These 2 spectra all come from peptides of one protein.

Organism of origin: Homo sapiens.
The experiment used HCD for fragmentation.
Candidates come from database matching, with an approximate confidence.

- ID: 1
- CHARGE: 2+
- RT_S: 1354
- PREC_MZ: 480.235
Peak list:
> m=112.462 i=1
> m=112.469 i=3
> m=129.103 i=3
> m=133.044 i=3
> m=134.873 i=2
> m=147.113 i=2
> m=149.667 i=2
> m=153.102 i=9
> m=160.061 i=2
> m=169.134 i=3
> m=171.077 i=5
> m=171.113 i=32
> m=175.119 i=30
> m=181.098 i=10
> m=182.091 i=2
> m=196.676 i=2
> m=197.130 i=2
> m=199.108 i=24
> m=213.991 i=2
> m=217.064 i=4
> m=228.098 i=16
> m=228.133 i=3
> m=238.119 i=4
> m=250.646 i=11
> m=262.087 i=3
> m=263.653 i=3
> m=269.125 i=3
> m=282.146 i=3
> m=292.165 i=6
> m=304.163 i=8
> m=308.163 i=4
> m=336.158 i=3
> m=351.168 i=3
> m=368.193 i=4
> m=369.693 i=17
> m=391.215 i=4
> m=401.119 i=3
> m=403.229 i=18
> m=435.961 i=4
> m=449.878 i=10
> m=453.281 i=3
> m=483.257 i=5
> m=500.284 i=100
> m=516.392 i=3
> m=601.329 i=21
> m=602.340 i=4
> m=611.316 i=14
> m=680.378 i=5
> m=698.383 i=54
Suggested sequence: C(cam)TPTPVER, high, 99%
Identified fragments: 175.119 -> y1, 304.163 -> y2, 403.229 -> y3, 500.284 -> y4, 250.646 -> y4²⁺, 601.329 -> y5, 698.383 -> y6, 262.087 -> b2, 483.257 -> y4-NH3, 292.165 -> y5-H2O²⁺, 680.378 -> y6-H2O, 391.215 -> y7-H2O²⁺, 133.044 -> a1, 169.134 -> int(PV-CO), 171.113 -> int(TP-CO), 181.098 -> int(TP-H2O), 197.130 -> int(PV), 199.108 -> int(TP)

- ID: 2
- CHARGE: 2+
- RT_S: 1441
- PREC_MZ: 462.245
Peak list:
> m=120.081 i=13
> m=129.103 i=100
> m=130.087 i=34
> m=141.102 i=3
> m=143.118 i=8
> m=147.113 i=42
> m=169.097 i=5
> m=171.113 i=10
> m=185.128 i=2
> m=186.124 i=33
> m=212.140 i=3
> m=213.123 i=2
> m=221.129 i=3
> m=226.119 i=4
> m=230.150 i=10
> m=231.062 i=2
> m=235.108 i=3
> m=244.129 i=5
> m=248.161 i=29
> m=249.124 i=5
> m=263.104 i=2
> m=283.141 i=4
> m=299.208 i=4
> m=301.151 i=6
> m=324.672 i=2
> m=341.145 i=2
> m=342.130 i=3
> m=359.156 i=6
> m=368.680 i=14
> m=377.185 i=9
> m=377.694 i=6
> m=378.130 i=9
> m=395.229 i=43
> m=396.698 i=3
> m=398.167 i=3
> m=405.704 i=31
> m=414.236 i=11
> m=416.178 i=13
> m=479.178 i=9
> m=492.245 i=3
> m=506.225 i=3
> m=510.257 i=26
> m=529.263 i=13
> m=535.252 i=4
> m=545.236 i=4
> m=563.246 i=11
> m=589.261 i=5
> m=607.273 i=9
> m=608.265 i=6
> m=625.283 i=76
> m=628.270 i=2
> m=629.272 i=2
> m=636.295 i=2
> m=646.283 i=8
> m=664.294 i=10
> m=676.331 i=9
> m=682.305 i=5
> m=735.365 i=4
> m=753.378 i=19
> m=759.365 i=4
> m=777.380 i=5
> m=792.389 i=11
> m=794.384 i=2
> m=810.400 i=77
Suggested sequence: LGKDDFTK, high, 99%
Identified fragments: 147.113 -> y1, 248.161 -> y2, 395.229 -> y3, 510.257 -> y4, 625.283 -> y5, 753.378 -> y6, 810.400 -> y7, 405.704 -> y7²⁺, 171.113 -> b2, 299.208 -> b3, 414.236 -> b4, 529.263 -> b5, 676.331 -> b6, 777.380 -> b7, 129.103 -> y1-H2O, 130.087 -> y1-NH3, 230.150 -> y2-H2O, 492.245 -> y4-H2O, 607.273 -> y5-H2O, 735.365 -> y6-H2O, 368.680 -> y6-NH3²⁺, 792.389 -> y7-H2O, 396.698 -> y7-H2O²⁺, 759.365 -> b7-H2O, 143.118 -> a2, 186.124 -> int(GK), 221.129 -> int(FT-CO), 231.062 -> int(DD), 235.108 -> int(DF-CO), 244.129 -> int(KD), 249.124 -> int(FT), 263.104 -> int(DF), 301.151 -> int(GKD), 359.156 -> int(KDD), 378.130 -> int(DDF), 416.178 -> int(GKDD), 479.178 -> int(DDFT), 506.225 -> int(KDDF), 120.081 -> F immonium

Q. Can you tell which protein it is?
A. Dihydropyrimidinase (DPYS, Q14117).

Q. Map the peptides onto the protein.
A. LGKDDFTK (337-344), CTPTPVER (483-490).

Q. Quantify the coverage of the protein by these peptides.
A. 16 of 519 residues covered (3%).